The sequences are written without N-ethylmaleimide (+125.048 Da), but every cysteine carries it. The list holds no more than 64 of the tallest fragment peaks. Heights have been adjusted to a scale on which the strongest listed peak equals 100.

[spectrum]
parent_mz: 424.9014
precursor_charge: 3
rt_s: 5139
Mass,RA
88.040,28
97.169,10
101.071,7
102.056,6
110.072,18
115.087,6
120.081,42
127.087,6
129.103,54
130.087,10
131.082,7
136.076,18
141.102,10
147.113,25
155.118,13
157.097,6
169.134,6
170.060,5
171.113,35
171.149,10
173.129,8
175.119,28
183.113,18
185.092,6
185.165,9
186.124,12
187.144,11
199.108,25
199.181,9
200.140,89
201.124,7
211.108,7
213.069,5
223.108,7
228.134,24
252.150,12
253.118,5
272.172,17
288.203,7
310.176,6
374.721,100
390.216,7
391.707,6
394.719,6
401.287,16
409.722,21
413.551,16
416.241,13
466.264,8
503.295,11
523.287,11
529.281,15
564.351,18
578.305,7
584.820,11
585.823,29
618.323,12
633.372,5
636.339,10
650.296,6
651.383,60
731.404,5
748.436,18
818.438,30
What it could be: {"NINISIDERAK": "99%"}
Mods: none; Molecular formula: C53H93N17O19; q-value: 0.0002; Protein: Short stop, isoform H (shot, A1Z9J3); Residues whose order the peaks leave open: N1-I2, E8-A10
Peak labels: Imm-D 88.040, Imm-E 102.056, y1-H2O 129.103, y1-NH3 130.087, y1 147.113, a2 200.140, y2-NH3 201.124, b2-NH3 211.108, b2 228.134, y4^2 252.150, y7^2 409.722, y8^2 466.264, y4 503.295, y9^2 523.287, y5 618.323, y6 731.404, y7 818.438

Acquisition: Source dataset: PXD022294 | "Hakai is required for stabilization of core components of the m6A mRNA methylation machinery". Sample organism: Drosophila melanogaster. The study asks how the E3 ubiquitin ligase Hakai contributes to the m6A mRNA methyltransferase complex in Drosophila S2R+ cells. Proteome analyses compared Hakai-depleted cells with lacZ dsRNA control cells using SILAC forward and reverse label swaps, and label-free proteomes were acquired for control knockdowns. Digestion of the proteins employed trypsin. Measured on Q Exactive Plus (HCD).